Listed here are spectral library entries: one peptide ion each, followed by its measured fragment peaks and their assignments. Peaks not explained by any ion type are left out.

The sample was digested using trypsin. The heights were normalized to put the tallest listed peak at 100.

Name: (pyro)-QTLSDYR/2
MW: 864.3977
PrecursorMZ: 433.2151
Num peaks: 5
175.123 41 y1
321.168 26 y2-NH3
338.181 100 y2
453.214 26 y3
540.257 33 y4
Assignment confidence: 99%

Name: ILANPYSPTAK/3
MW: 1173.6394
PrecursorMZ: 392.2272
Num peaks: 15
129.108 24 y1-H2O
199.188 100 a2
218.154 47 y2
227.185 81 b2
298.223 24 b3
319.206 17 y3
357.191 16 SPTA internal
396.236 16 LANP internal
412.265 28 b4
416.246 60 y4
485.282 20 y5-H2O
503.296 68 y5
509.323 16 b5
649.358 8 y6-NH3
666.352 17 y6
Assignment confidence: 99%

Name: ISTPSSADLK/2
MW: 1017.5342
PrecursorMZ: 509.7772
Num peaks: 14
183.117 81 b2-H2O
201.132 44 b2
260.200 88 y2
361.143 37 SSAD internal
375.230 44 y3
446.271 27 y4
458.191 100 PSSAD internal
533.294 56 y5
602.305 25 y6-H2O
620.337 62 y6
699.388 19 y7-H2O
717.362 62 y7
818.419 62 y8
905.455 69 y9
Assignment confidence: 99%